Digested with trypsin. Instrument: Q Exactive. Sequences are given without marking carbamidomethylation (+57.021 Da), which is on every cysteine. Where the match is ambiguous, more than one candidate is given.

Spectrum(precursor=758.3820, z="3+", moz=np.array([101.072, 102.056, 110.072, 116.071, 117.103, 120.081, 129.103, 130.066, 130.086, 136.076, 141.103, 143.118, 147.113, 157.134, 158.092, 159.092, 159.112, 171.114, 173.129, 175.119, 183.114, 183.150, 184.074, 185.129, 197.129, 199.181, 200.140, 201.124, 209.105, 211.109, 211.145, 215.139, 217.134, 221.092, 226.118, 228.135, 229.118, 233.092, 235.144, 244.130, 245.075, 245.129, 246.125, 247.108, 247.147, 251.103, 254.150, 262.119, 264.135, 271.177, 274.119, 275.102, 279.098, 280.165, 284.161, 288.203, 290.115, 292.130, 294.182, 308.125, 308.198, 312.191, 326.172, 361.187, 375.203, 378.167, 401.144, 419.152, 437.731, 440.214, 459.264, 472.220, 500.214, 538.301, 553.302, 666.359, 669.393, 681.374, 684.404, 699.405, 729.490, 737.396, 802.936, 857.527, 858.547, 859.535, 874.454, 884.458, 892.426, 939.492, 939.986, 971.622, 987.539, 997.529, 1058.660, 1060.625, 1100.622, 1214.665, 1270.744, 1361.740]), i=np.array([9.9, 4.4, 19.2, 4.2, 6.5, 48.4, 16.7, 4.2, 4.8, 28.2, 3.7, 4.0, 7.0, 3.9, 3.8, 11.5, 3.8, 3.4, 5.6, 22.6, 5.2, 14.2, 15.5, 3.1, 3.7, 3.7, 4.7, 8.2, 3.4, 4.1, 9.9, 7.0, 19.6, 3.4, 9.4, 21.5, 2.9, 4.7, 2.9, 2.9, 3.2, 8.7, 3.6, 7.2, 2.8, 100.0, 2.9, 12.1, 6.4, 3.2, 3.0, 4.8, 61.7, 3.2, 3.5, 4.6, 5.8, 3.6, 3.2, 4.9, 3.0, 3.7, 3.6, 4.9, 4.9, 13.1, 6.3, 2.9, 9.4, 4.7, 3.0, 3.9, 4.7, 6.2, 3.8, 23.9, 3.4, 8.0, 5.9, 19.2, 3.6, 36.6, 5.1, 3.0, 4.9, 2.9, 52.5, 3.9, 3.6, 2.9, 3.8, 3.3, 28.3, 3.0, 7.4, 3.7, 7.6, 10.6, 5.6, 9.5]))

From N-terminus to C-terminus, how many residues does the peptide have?
It contains 20 residues.

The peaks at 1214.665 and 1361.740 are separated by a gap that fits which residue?
With a residue mass of 147.068, phenylalanine (F) matches the gap of 147.075.

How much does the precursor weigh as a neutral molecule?
The calculation (m/z − 1.00728) × 3 returns 2272.124 Da.

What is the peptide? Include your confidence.
DYVQYGSVFNLLHAGASYLR
Confidence in the match: almost certain
Other candidates: none close

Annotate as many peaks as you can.
- y1 +R, 175.119
- y2 +L, 288.203
- y4 +SY, 538.301
- y6 +GA, 666.359
- y7 +A, 737.396
- y8 +H, 874.454
- y8++, 437.731
- y9 +L, 987.539
- y10 +L, 1100.622
- y11 +N, 1214.665
- y12 +F, 1361.740
- y12++, 681.374
- y15++ +GSV, 802.936
- y16++ +Y, 884.458
- b2 +DY, 279.098
- b3 +V, 378.167
- y1-NH3, 158.092
- y2-NH3, 271.177
- y17-H2O++, 939.492
- y17-NH3++, 939.986
- a2, 251.103
- internal-VQ-CO, 200.140
- internal-HA, 209.105
- internal-YG, 221.092
- internal-GSV-H2O, 226.118
- internal-VQ, 228.135
- internal-GSV, 244.130
- internal-VF, 247.147
- internal-FN, 262.119
- internal-QY-CO, 264.135
- internal-YGS-H2O, 290.115
- internal-QY, 292.130
- internal-YGS, 308.125
- internal-VFN, 361.187
- internal-FNL, 375.203
- Q immonium, 101.072
- H immonium, 110.072
- F immonium, 120.081
- Y immonium, 136.076

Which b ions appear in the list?
b2 and b3.

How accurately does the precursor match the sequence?
Computed m/z 758.3832, giving -1.5 ppm error.